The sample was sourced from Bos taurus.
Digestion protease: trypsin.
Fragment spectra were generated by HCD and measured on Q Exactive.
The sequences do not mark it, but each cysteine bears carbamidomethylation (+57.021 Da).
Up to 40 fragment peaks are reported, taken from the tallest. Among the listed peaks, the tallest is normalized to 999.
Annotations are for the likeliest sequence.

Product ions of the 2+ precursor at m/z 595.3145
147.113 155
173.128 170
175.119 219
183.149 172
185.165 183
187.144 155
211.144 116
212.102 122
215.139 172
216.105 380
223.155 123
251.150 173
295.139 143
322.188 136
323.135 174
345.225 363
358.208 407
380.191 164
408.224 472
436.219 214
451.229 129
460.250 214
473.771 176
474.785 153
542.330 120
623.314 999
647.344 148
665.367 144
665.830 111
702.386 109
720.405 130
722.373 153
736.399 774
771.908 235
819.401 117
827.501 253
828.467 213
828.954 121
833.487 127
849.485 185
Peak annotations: 175.119 (y1), 345.225 (y3), 460.250 (y4), 623.314 (y5), 736.399 (y6), 849.485 (y7), 473.771 (y8++), 323.135 (b4-H2O), 436.219 (b5-H2O), 212.102 (int GGP)
Rank 1: EGGPLLYDGIR (confidence 99%)
PTMs: none
Elemental formula: C53H84N14O17
Monoisotopic mass: 1188.6139 Da
Backbone bonds with an ion: 7 of 10
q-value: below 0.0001
Protein match: procollagen-proline 3-dioxygenase (P3H1, A4FUY3)
Position in protein: 448-458
Protein's organism: Bos taurus
Measured neutral mass: 1188.614 Da
Residues whose order the peaks leave open: E1-G3, G9-I10